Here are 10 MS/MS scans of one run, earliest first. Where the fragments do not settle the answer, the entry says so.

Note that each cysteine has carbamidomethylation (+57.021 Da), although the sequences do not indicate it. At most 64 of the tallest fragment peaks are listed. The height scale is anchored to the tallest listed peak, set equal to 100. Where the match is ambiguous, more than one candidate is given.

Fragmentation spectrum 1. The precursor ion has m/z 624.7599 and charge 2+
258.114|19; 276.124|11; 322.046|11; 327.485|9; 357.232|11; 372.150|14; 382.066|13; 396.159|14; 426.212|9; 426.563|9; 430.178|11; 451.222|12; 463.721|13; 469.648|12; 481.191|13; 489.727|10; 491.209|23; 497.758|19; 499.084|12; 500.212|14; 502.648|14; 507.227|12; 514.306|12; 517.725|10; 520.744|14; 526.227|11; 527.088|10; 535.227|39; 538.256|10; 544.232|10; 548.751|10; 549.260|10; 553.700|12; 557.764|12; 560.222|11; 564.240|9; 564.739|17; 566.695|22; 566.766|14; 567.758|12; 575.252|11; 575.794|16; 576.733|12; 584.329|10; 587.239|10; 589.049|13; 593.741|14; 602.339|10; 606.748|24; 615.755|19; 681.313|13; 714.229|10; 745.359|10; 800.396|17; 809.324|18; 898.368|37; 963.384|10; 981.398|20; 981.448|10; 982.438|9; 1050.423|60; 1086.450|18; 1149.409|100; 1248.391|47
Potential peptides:
- KSS[Phospho]VNGSSATSSG: very low
- KS[Phospho]SVNGSSATSSG: very low
- KSSVNGS[Phospho]SATSSG: very low
- KSSVNGSS[Phospho]ATSSG: very low
Peaks accounted for, taking the likeliest candidate: 451.22 = b10-H3PO4(2+); 491.21 = y6-H2O; 500.21 = b10(2+); 538.26 = b12-H3PO4(2+); 587.24 = b12(2+); 615.76 = parent-H2O(2+); 800.40 = b9-H3PO4; 809.32 = b8-H2O; 898.37 = b9; 981.40 = b10-H2O; 1086.45 = b11

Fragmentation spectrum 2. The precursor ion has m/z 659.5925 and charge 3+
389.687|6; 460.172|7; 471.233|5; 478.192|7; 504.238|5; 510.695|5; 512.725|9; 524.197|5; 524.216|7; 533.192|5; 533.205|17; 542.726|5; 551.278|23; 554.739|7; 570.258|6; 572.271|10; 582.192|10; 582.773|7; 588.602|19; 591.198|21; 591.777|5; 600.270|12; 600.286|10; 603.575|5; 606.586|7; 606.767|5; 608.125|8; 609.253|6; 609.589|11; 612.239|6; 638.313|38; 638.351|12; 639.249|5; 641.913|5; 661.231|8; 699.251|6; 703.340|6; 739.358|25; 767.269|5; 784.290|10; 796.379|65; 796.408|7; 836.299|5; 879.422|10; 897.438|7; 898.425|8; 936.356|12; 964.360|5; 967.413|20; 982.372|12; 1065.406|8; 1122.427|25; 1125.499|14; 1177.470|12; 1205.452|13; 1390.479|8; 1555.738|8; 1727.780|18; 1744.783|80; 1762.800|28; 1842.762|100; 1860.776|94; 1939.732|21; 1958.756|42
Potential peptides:
- SRTGS[Phospho]ES[Phospho]SQTGTSTTSSR: very low
- S[Phospho]RTGSES[Phospho]SQTGTSTTSSR: very low
- SRTGS[Phospho]ESS[Phospho]QTGTSTTSSR: very low
- SRT[Phospho]GSES[Phospho]SQTGTSTTSSR: very low
Peaks accounted for, taking the likeliest candidate: 389.69 = y8-H2O(2+); 471.23 = b5-H3PO4; 504.24 = y10-H2O(2+); 551.28 = y5; 582.19 = b10-H2O(2+); 591.20 = b10(2+); 600.27 = b6-H3PO4; 638.31 = y6; 661.23 = b12-H2O(2+); 739.36 = y7; 767.27 = b7-H3PO4; 796.38 = y8; 879.42 = y9-H2O; 897.44 = y9; 936.36 = y17-H2O(2+); 982.37 = b9-H3PO4

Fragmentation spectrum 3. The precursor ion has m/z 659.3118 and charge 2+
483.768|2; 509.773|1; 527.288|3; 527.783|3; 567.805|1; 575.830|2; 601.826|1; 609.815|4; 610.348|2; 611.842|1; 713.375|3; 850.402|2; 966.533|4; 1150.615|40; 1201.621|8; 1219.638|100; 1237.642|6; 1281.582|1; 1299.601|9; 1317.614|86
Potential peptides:
- S[Phospho]PSPRPNMPVR: high
Elemental formula: C52H89N18O18PS
Theoretical neutral mass: 1316.6061 Da
Precursor error: +2.3 ppm
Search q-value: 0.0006
Peaks accounted for: 483.77 = y8(2+); 527.29 = y9(2+); 713.38 = y6; 966.53 = y8; 1150.62 = y10; 1317.61 = parent

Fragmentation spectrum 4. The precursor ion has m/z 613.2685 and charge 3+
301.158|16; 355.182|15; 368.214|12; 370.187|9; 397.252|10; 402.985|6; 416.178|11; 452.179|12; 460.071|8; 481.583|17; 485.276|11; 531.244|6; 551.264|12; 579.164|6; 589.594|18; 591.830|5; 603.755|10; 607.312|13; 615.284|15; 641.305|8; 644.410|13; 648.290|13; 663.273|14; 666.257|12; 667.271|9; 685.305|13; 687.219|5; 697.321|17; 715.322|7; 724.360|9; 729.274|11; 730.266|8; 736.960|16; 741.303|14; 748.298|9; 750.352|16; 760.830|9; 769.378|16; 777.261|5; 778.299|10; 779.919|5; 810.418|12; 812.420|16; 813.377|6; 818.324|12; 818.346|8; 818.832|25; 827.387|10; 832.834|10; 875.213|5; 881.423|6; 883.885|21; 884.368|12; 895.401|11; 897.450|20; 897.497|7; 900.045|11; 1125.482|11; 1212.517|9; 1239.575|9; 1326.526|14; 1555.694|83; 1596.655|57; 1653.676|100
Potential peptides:
- ALGGDVSDQSLESHS[Phospho]QK: low
- ALGGDVSDQSLES[Phospho]HSQK: low
Peaks accounted for, taking the likeliest candidate: 589.59 = y16(3+); 663.27 = y11(2+); 666.26 = y5; 697.32 = b8-H2O; 715.32 = b8; 810.42 = y7-H3PO4; 818.83 = y15-NH3(2+); 883.89 = y16(2+); 897.45 = y8-H3PO4; 1555.69 = y15-H3PO4; 1596.66 = y14; 1653.68 = y15

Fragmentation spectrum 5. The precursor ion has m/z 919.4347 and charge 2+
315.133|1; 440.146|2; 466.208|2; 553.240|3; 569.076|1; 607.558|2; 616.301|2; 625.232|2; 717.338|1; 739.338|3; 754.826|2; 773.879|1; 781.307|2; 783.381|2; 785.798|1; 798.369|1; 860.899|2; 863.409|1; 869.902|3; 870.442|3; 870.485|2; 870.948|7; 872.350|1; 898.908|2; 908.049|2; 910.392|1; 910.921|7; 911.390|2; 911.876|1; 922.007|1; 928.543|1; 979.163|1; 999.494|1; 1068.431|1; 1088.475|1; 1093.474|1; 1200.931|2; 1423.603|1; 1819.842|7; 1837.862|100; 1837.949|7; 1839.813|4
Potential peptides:
- KGS[Phospho]LSSVTPSPTPENEK: moderate
- KGSLS[Phospho]SVTPSPTPENEK: very low
Peaks accounted for, taking the likeliest candidate: 466.21 = b4; 553.24 = b5; 616.30 = y5; 717.34 = y6; 739.34 = b7; 870.44 = parent-H3PO4(2+); 910.92 = parent-NH3(2+); 1837.86 = parent

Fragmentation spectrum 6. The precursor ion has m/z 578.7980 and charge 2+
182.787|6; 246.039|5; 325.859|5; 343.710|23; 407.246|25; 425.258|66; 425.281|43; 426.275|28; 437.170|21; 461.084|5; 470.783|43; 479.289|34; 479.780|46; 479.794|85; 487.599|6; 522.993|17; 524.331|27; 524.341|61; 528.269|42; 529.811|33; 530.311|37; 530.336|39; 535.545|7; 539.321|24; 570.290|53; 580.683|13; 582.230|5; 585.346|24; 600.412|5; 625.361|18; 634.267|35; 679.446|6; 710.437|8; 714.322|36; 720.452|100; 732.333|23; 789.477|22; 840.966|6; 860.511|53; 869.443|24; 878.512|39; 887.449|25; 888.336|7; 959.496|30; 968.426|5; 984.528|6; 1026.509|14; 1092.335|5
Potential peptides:
- TPAS[Phospho]PVVHIR: very high
Elemental formula: C48H82N15O16P
Theoretical neutral mass: 1155.5802 Da
Precursor error: +1.1 ppm
Peaks accounted for: 425.26 = y3; 479.29 = y9-H3PO4(2+); 524.33 = y4; 528.27 = y9(2+); 529.81 = parent-H3PO4(2+); 530.31 = parent-H3PO4(2+)+i; 714.32 = b7-H2O; 720.45 = y6; 732.33 = b7; 789.48 = y7-H3PO4; 860.51 = y8-H3PO4; 869.44 = y7-H2O; 887.45 = y7

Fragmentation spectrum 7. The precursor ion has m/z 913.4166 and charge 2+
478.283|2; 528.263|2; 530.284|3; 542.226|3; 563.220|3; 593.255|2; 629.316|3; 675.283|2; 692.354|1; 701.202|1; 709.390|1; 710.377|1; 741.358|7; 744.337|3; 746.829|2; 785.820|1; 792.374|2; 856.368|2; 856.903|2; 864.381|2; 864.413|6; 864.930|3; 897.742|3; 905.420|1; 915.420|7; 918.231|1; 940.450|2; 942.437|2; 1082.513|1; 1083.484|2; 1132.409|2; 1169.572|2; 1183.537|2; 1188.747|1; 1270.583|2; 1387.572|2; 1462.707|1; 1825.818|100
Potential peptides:
- DETPLSTPTARDS[Phospho]LDK: high
Elemental formula: C72H121N20O33P
Theoretical neutral mass: 1824.8143 Da
Precursor error: +2.4 ppm
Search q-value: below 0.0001
Peaks accounted for: 542.23 = y4; 744.34 = b7; 864.41 = parent-H3PO4(2+); 942.44 = b9; 1169.57 = b11; 1183.54 = y10; 1270.58 = y11; 1462.71 = y13-H2O; 1825.82 = parent

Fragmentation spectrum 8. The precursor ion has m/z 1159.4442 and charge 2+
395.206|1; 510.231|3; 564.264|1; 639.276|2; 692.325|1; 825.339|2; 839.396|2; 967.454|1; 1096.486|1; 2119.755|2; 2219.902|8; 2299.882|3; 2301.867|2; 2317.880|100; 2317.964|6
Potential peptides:
- VVDYSQFQES[Phospho]DDADEDYGR: high
Elemental formula: C94H133N24O43P
Theoretical neutral mass: 2316.8696 Da
Precursor error: +1.8 ppm
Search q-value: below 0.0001
Peaks accounted for: 395.21 = y3; 510.23 = y4; 564.26 = b5; 639.28 = y5; 692.33 = b6; 825.34 = y7; 839.40 = b7; 967.45 = b8; 1096.49 = b9; 2119.76 = y17; 2317.88 = parent

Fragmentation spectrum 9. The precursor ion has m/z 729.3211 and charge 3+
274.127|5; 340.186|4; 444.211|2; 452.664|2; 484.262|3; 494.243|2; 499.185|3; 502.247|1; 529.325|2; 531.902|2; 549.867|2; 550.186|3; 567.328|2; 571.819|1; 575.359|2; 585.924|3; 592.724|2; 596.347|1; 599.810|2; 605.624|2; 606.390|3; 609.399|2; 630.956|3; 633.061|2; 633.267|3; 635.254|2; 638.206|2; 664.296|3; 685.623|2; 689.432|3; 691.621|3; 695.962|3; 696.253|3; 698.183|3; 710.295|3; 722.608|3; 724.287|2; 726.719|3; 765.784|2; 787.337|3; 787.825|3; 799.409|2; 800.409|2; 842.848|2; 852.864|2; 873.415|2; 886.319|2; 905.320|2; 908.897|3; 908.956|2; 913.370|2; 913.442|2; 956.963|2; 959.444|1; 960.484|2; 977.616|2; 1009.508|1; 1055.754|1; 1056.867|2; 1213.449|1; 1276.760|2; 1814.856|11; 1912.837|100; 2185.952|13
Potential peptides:
- LCPIEPDKSELENS[Phospho]GFDR: high
Elemental formula: C89H141N24O36PS
Theoretical neutral mass: 2184.9399 Da
Precursor error: +0.7 ppm
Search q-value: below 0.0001
Peaks accounted for: 274.13 = b2; 452.66 = y7(2+); 484.26 = b4; 494.24 = y4; 787.34 = y13(2+); 842.85 = y14-H2O(2+); 886.32 = y7-H2O; 1814.86 = y16-H3PO4; 1912.84 = y16; 2185.95 = parent

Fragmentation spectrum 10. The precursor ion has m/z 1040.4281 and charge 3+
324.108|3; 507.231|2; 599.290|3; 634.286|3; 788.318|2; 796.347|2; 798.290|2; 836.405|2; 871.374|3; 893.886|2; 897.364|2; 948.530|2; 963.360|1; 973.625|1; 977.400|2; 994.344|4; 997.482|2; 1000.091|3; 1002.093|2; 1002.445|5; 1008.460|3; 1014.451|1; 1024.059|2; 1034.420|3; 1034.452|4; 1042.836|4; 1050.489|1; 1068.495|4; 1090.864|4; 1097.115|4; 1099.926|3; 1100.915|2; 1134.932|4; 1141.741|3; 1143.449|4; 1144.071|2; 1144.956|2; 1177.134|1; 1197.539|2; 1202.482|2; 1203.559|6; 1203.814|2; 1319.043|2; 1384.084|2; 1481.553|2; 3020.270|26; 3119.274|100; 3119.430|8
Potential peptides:
- LEDS[Phospho]EVRS[Phospho]VASNQSEMEFSSLQDM[Oxidation]PK: very low
- LEDS[Phospho]EVRSVAS[Phospho]NQSEMEFSSLQDM[Oxidation]PK: very low
- LEDSEVRS[Phospho]VAS[Phospho]NQSEMEFSSLQDM[Oxidation]PK: very low
- LEDSEVRSVAS[Phospho]NQS[Phospho]EMEFSSLQDM[Oxidation]PK: very low
Peaks accounted for, taking the likeliest candidate: 634.29 = y5; 788.32 = b13(2+); 893.89 = y15(2+); 977.40 = b17-H3PO4(2+); 1034.42 = parent-H2O(3+); 1050.49 = y9-H2O; 1068.50 = y9; 1099.93 = b18(2+); 1134.93 = b19-NH3(2+); 1143.45 = b19(2+); 1197.54 = y10; 3119.27 = parent

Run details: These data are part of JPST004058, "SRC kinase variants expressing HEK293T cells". This one is from Homo sapiens. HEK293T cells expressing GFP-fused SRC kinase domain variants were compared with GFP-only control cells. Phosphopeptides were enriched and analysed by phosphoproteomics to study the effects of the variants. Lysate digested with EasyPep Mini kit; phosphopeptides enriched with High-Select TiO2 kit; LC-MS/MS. Recorded for this sample: strain: HEK293T; material: cell lysate; extract: TiO2 phosphopeptide enrichment; genotype: GFP only (control). enzyme=trypsin.